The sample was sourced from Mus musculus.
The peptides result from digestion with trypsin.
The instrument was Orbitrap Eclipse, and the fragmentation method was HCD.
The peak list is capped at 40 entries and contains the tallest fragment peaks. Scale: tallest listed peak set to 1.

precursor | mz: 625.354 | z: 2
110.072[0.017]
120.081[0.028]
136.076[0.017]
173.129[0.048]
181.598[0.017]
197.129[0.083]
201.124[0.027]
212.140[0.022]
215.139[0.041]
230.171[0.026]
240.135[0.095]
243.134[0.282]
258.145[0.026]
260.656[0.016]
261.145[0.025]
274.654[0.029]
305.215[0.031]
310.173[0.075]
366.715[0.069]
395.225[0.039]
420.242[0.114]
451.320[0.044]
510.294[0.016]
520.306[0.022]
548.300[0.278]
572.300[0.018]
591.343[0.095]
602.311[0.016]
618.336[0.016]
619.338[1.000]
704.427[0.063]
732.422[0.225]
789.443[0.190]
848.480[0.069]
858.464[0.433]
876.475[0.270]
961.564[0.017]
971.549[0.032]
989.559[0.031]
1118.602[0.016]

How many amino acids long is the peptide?
Length: 9 residues.

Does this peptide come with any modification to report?
Affirmative: a TMTpro tag on the N-terminus.

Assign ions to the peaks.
{"261.145": "y2", "420.242": "b1", "548.300": "b2", "619.338": "b3", "732.422": "b4", "789.443": "b5", "876.475": "b6", "989.559": "b7", "1118.602": "b8", "243.134": "y2-H2O", "602.311": "b3-NH3", "858.464": "b6-H2O", "971.549": "b7-H2O", "520.306": "a2", "591.343": "a3", "704.427": "a4", "848.480": "a6", "961.564": "a7", "173.129": "SL-CO internal", "201.124": "SL internal", "240.135": "IGS-H2O internal", "258.145": "IGS internal", "305.215": "whole tag"}

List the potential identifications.
[TMTpro]-DQAIGSLEL
ID confidence: 0.99